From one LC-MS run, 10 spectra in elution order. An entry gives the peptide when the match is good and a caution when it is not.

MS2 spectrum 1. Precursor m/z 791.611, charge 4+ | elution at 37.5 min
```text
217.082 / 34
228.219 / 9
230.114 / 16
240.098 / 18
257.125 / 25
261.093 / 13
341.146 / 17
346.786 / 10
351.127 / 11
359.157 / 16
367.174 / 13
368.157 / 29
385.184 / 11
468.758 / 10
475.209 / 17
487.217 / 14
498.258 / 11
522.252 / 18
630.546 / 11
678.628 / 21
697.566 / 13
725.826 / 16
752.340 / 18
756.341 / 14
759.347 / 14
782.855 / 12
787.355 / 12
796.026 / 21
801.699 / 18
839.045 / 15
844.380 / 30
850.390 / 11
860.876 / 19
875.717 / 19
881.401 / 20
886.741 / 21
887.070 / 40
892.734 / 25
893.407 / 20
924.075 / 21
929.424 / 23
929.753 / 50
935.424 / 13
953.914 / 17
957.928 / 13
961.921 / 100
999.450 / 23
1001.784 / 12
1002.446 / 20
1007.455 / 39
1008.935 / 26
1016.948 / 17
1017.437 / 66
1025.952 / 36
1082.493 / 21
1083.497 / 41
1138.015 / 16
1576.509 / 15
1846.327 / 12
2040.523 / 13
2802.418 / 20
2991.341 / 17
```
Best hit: AASEQQQQQLQGEQHEHNNNNNINSSSK selected as M+1
Est. probability: 0.90
Protein's organism: Drosophila melanogaster; Residues whose order the peaks leave open: G12-I23, N24-K28
Peak assignments:
ion	m/z
y17++	961.92
y18-NH3++	1017.44
y26+++	1007.46
y18++	1025.95
y23+++	892.73
b9	999.45
y19++	1082.49
y5	522.25
y18-H2O++	1016.95
b4-H2O	341.15
b3	230.11
b4	359.16
y20-NH3++	1138.02
b5	487.22
y24+++	935.42
int QQQ	385.18

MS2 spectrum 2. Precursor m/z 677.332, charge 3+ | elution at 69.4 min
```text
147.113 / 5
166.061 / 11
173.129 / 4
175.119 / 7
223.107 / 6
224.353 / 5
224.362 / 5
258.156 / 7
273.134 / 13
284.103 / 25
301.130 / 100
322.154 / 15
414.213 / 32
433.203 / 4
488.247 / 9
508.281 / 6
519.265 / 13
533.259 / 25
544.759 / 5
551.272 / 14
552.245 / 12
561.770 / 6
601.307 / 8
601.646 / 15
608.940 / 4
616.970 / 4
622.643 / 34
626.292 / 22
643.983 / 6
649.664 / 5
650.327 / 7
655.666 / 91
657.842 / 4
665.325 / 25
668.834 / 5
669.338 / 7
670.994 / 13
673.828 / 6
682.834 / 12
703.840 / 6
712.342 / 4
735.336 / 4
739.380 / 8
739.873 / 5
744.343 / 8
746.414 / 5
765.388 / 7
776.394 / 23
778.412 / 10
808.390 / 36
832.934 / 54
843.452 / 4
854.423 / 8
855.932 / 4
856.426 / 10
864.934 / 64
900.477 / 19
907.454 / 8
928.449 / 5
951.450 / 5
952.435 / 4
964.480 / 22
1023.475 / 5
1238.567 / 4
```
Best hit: YHLKEQEHGELLTEM[+15.9949]R selected as M+1
Est. probability: 0.99
Residues whose order the peaks leave open: E5-E7, T13-E14
Peak assignments:
ion	m/z
b2	301.13
precursor-CH4SO+++	655.67
y14++	864.93
y14-CH4SO++	832.93
y13++	808.39
y15+++	622.64
b3	414.21
b8++	533.26
y5	665.33
y13-CH4SO++	776.39
b10++	626.29
y8	964.48
y8-CH4SO	900.48
y2	322.15
y9++	551.27
precursor-H2O+++	670.99
a2	273.13
y4	552.25
b11++	682.83
y6	778.41
y14-NH3++	856.43
y4-CH4SO	488.25
b12++	739.38
y7	907.45
y12++	744.34
b14++	854.42
y1	175.12
y2-CH4SO	258.16
b11-H2O++	673.83
b9++	561.77
b7	928.45
y12-H2O++	735.34
y7-CH4SO	843.45
y12-CH4SO++	712.34
y14-H2O++	855.93

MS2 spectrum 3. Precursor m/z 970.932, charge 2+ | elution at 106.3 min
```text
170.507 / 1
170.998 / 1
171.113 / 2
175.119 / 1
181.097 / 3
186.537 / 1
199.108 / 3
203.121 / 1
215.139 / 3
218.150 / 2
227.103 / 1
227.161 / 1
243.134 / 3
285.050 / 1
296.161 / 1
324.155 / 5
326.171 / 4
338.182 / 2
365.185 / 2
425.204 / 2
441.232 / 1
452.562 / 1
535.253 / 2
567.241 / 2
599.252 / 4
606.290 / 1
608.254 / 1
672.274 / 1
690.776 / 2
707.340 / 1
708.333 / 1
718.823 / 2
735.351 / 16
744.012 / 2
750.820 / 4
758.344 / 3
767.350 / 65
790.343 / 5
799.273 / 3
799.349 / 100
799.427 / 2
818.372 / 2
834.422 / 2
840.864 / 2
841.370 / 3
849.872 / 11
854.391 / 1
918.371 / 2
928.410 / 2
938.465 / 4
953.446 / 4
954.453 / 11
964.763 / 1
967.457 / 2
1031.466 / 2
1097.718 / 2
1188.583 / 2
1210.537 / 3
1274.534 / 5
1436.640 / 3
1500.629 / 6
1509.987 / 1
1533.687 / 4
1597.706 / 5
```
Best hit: ELTPPEGADLM[+15.9949]TASMM[+31.9898]AK
Est. probability: 0.20
Next best: ELTPPEGADLM[+15.9949]TASM[+31.9898]MAK (0.15); ELTPPEGADLMTASM[+31.9898]M[+15.9949]AK (0.05); something else (0.60)
Peak assignments for the leading candidate:
ion	m/z
y15++	799.35
y15-CH4SO++	767.35
y16++	849.87
y14	1500.63
int PPE	324.16
y15-H2O++	790.34
y12	1274.53
b3-H2O	326.17
y14++	750.82
y15-CH4SO	1533.69
y5	599.25
a2	215.14
y14-CH4SO	1436.64
int TP	199.11
y12-CH4SO	1210.54
int TP-H2O	181.10
b2	243.13
y16-H2O++ iso1	841.37
y14-CH4SO++	718.82
y9	1031.47
int TPPE	425.20
y9-CH4SO	967.46
int PPEGAD	567.24
y2	218.15
int TP-CO	171.11
y16-H2O++	840.86
y8	918.37
int PE	227.10
b4	441.23
int TPP	296.16

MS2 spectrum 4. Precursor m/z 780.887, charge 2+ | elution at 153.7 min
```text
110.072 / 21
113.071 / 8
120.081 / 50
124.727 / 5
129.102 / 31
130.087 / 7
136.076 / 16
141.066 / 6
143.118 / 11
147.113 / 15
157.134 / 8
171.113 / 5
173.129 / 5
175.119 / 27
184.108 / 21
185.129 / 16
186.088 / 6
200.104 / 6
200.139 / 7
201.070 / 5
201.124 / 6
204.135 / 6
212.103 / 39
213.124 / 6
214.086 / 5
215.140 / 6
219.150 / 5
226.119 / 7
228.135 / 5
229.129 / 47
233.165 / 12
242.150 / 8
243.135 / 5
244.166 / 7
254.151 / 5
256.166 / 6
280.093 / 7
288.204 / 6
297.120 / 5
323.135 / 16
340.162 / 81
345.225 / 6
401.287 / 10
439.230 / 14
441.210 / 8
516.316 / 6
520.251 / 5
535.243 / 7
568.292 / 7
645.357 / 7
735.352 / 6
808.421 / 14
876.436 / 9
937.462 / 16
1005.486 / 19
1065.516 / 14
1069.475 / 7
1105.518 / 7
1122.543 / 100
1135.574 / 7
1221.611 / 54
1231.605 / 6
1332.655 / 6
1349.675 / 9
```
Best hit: [+26.0157]-NAQVGQEYEDLLR
Est. probability: 0.90
Protein's organism: Drosophila melanogaster; Residues whose order the peaks leave open: none
Peak assignments:
ion	m/z
y9	1122.54
b3	340.16
y10	1221.61
b2	212.10
y1	175.12
a2	184.11
b3-NH3	323.14
Imm-Y	136.08
y7	937.46
b4	439.23
y6	808.42
y8	1065.52
y3	401.29
y11	1349.68
a1	113.07
y9-NH3	1105.52
int QV-CO	200.14
y5	645.36
int GQ	186.09
y11-NH3	1332.66
b1	141.07
y4	516.32
y2	288.20
int AQ	200.10
int QV	228.14

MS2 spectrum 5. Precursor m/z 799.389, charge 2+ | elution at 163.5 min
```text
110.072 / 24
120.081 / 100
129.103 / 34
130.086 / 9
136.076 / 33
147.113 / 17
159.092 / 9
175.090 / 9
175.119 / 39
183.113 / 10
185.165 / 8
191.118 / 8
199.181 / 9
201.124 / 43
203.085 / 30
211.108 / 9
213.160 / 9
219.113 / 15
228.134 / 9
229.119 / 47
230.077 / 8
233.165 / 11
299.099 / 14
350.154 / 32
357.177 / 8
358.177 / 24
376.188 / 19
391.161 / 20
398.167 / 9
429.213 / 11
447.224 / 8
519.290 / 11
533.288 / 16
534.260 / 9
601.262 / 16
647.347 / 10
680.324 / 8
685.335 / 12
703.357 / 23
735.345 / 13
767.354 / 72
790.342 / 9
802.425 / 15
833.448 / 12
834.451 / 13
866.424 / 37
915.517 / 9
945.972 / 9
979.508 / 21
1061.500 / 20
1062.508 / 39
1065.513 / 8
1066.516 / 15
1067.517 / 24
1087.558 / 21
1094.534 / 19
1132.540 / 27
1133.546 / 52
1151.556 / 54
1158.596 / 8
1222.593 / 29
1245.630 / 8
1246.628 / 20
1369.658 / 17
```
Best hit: MAFLAC[+125.0477]SVQATTAR selected as M+3
Est. probability: 0.90
Protein's organism: Drosophila melanogaster; Residues whose order the peaks leave open: M1-A2, S7-V8, A10-A13
Peak assignments:
ion	m/z
Imm-F	120.08
y10 iso1	1133.55
y9 iso1	1062.51
y1	175.12
b3	350.15
b2	203.09
y10	1132.54
y9	1061.50
y11 iso1	1246.63
y8 iso1	834.45
y8	833.45
y5	519.29
y6	647.35
a2	175.09
y11	1245.63

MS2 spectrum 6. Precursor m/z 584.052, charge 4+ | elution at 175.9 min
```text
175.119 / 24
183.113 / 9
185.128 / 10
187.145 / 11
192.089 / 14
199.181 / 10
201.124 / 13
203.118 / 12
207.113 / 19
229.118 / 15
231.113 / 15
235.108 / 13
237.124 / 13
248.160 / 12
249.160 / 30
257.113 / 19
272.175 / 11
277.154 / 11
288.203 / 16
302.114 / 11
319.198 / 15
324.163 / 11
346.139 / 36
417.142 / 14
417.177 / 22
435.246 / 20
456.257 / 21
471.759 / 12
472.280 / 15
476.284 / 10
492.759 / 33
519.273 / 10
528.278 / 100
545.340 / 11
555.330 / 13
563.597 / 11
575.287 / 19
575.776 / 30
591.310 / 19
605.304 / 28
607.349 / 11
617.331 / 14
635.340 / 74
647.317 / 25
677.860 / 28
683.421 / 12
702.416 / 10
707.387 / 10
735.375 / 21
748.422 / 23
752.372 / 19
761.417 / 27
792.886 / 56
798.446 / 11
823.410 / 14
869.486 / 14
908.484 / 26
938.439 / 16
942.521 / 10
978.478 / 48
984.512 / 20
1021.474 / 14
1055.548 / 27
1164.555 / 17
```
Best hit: KIETYIDDWLADADKVHATK selected as M+1
Est. probability: 0.99
Residues whose order the peaks leave open: K1-T4, T19-K20
Peak assignments:
ion	m/z
y10++	528.28
b5	635.34
y14++	792.89
b8	978.48
y9++	492.76
int YI-CO	249.16
y12++	677.86
y10	1055.55
b6	748.42
y4	456.26
y13++	735.38
y8++	435.25
y9	984.51
b9	1164.56
y3	319.20
b4	472.28
int ID	229.12
int DDW	417.14
y8	869.49
b5-H2O	617.33
int ID-CO	201.12
y5	555.33
y2	248.16
y6	683.42
a5	607.35
int DW	302.11
y7	798.45
int YI	277.15
int LA	185.13
y10-H2O++	519.27

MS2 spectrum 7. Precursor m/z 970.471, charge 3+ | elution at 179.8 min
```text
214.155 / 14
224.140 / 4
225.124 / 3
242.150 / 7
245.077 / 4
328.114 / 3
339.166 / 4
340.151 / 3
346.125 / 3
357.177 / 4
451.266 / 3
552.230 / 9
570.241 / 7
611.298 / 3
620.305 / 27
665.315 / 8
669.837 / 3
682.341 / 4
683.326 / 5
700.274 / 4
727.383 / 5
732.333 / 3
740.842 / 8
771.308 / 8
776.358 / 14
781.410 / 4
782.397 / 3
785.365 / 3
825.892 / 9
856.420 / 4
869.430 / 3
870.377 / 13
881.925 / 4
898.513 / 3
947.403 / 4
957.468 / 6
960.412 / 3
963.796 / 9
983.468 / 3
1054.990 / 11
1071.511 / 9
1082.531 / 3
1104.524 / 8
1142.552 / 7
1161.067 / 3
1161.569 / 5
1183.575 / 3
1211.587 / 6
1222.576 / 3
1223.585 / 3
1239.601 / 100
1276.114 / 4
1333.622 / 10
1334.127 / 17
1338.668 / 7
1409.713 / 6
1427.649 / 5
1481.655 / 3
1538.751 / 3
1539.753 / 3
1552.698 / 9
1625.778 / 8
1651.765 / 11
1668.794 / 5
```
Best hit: QLDETLVSMQHSEAVPANTEFEYLR selected as M+2
Est. probability: 0.99
Protein's organism: Drosophila melanogaster; Residues whose order the peaks leave open: Q1-L2, S8-Q10, F21-E22, Y23-R25
Peak assignments:
ion	m/z
y10	1239.60
y10++	620.31
y23++ iso1	1334.13
a2	214.16
b14-H2O++	776.36
y18++	1054.99
b15-NH3	1651.77
y23++	1333.62
precursor-H2O+++	963.80
b14-NH3	1552.70
b15-H2O++	825.89
y8	1071.51
b13-H2O++	740.84
y19++	1104.52
y14	1625.78
y11	1338.67
b2	242.15
y9	1142.55
b5-NH3	570.24
y12	1409.71
y7	957.47
y21++	1211.59
y20++ iso1	1161.57
b15	1668.79
y5	727.38
b6-NH3	683.33
b6-H2O	682.34
y6	856.42
b7-H2O	781.41
b3	357.18
int DE	245.08
y15++	881.93
y22++	1276.11
b3-H2O	339.17
b2-H2O	224.14
y20++	1161.07
b7-NH3	782.40
y10-H2O++	611.30
y13 iso1	1539.75
y10-NH3 iso1	1223.59
y11++	669.84
b3-NH3	340.15
y3	451.27
b14++	785.37
y13	1538.75
b13-NH3	1481.66
b8-NH3	869.43
b2-NH3	225.12
y10-NH3	1222.58
int DET-H2O	328.11
int DET	346.13

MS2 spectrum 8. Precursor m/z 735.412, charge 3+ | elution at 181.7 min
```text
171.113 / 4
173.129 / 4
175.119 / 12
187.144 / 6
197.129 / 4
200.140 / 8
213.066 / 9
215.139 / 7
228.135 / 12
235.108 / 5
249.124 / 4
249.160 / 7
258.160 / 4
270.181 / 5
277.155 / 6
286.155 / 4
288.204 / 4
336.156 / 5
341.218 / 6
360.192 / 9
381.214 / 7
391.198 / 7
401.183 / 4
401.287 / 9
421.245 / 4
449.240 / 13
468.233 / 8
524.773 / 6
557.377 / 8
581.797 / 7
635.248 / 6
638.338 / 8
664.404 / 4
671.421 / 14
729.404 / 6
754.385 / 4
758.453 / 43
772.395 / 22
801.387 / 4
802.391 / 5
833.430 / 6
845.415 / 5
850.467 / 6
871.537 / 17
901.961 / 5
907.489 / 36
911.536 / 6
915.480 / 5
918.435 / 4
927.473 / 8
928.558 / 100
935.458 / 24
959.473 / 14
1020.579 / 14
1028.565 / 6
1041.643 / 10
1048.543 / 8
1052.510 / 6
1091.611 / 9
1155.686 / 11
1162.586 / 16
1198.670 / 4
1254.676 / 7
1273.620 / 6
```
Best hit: SGNNKGTIYLNIGLSNGVLLR selected as M+1
Est. probability: 0.99
Protein's organism: Drosophila melanogaster; Residues whose order the peaks leave open: S1-I8, G17-V18
Peak assignments:
ion	m/z
y9	928.56
y7	758.45
b9	935.46
b8	772.40
y8	871.54
b11	1162.59
y6	671.42
y1	175.12
int LN	228.14
y11	1155.69
y10	1041.64
y3	401.29
b9++	468.23
y5	557.38
b10	1048.54
b12++	638.34
int LN-CO	200.14
b11++	581.80
int YLN	391.20
int IY-CO	249.16
int TI	215.14
b10++	524.77
int IY	277.16
y9-NH3	911.54
precursor-NH3+++	729.40
int LNI	341.22
int TI-CO	187.14
int GVL	270.18
b8-H2O	754.39
int TI-H2O	197.13
b9-NH3	918.44
y2	288.20
int IG	171.11

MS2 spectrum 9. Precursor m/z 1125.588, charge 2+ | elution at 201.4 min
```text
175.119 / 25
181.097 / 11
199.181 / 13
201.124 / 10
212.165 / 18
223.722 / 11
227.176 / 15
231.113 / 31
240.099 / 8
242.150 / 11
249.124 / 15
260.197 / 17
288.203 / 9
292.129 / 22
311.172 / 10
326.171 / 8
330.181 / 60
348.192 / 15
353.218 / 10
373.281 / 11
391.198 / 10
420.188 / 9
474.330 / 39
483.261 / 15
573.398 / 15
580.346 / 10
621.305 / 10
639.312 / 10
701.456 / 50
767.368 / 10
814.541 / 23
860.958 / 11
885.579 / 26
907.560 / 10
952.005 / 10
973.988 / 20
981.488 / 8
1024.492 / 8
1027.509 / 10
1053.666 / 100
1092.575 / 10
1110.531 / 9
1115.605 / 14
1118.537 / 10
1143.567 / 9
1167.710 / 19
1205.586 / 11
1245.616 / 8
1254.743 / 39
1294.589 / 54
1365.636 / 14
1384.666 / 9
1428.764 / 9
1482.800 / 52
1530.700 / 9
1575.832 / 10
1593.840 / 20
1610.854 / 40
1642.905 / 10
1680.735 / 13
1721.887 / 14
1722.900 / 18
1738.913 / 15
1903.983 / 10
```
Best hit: FTVYQQC[+125.0477]SNPAAIQVTLLK selected as M+1
Est. probability: 0.99
Protein's organism: Drosophila melanogaster; Residues whose order the peaks leave open: F1-T2, P10-A11, L18-K19
Peak assignments:
ion	m/z
y10	1053.67
b3-H2O	330.18
y13	1482.80
y6	701.46
y14	1610.85
y4	474.33
y12	1254.74
b2-H2O	231.11
y8	885.58
y7	814.54
int YQ	292.13
y14-NH3	1593.84
y11	1167.71
y15-NH3 iso1	1722.90
y2	260.20
y15	1738.91
b2	249.12
int LL	227.18
b3	348.19
y5	573.40
y15-NH3	1721.89
int LL-CO	199.18
int IQ	242.15
y15-H2O++	860.96
y3	373.28
int TV	201.12
int VYQ	391.20
b6	767.37
b5	639.31
int PAAIQV	580.35
b5-H2O	621.31
int PAAI	353.22
int YQQ	420.19
b13-H2O	1530.70

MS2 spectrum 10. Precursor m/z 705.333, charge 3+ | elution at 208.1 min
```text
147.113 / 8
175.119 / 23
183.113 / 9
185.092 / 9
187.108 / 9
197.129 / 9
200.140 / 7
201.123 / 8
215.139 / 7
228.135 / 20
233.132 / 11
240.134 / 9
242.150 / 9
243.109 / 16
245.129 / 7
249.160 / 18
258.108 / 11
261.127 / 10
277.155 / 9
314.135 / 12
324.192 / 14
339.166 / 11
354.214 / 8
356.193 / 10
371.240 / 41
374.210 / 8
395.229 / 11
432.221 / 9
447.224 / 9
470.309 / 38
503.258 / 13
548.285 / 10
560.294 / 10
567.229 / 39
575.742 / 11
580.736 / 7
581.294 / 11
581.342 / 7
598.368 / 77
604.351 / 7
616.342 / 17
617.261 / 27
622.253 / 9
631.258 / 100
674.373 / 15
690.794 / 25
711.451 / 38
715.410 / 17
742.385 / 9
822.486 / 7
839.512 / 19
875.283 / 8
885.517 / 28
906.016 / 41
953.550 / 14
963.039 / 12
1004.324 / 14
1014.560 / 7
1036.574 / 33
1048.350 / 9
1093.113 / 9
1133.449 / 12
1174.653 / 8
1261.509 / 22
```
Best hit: M[+15.9949]LITFDEELNQLQVPVR + an iron(III) ion in place of three protons (+52.911 Da) (site open)
Est. probability: 0.90
Protein's organism: Drosophila melanogaster
Peak assignments:
ion	m/z
y5	598.37
y3	371.24
y4	470.31
y6	711.45
y1	175.12
y7	839.51
y8	953.55
a2	233.13
int LNQ	356.19
b2	261.13
b8	1048.35
b2-CH4SO	197.13
b3	374.21
y3-NH3	354.21
y7-NH3	822.49
y5-NH3	581.34

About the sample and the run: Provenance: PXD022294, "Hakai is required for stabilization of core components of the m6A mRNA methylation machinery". Sample: Drosophila melanogaster. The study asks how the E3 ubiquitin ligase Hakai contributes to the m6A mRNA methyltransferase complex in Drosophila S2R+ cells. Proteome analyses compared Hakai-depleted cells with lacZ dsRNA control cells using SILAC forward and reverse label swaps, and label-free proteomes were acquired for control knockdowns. S2R+ cells depleted by dsRNA over 6 days, MG132 for 6 h before RIPA lysis; SILAC heavy/light lysates mixed 1:1, in-gel trypsin digestion, C18 StageTips; LC-MS/MS on Q Exactive Plus, MaxQuant quantification. Conditions of this sample: strain: S2R+; material: cells; genotype: control knockdown (lacZ dsRNA). Proteolysis: trypsin. Instrument: Q Exactive Plus (fragmentation by HCD).